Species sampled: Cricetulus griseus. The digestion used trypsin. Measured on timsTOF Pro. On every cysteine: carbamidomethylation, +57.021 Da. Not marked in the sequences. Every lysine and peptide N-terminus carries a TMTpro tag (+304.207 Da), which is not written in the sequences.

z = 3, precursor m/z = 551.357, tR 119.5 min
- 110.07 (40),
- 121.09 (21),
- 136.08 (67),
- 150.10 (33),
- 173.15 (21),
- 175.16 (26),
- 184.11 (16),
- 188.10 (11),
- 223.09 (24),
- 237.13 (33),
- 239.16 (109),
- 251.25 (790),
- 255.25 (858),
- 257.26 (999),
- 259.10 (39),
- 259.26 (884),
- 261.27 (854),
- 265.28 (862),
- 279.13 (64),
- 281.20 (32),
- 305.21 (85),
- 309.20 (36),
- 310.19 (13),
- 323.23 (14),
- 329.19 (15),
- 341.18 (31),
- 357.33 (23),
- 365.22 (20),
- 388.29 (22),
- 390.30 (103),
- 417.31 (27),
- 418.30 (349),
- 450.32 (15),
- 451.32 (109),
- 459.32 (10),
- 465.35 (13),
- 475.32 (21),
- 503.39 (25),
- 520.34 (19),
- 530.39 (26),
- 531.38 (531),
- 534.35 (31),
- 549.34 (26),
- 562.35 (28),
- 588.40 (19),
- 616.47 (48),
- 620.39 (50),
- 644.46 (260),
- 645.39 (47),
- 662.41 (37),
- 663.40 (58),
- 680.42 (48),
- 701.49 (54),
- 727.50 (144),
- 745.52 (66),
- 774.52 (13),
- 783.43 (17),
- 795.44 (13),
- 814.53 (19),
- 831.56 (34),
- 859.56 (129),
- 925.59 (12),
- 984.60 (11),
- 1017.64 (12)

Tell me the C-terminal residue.
Lysine (K)

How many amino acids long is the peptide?
9 residues.

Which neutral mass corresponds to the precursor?
1651.049 Da = 3 × (m/z − 1.00728).

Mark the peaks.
{"451.32": "y1", "680.42": "y3", "418.30": "b1", "531.38": "b2", "644.46": "b3", "745.52": "b4", "859.56": "b5", "534.35": "y2-H2O", "662.41": "y3-H2O", "663.40": "y3-NH3", "727.50": "b4-H2O", "390.30": "a1", "503.39": "a2", "616.47": "a3", "831.56": "a5", "305.21": "cleaved tag"}

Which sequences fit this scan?
  ILLTNIQTK, probability 99%

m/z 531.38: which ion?
Ion b2 is the peak at m/z 531.38: the first 2 residues (IL), charge 1+.

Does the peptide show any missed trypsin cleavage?
None were missed.

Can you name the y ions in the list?
y1 and y3.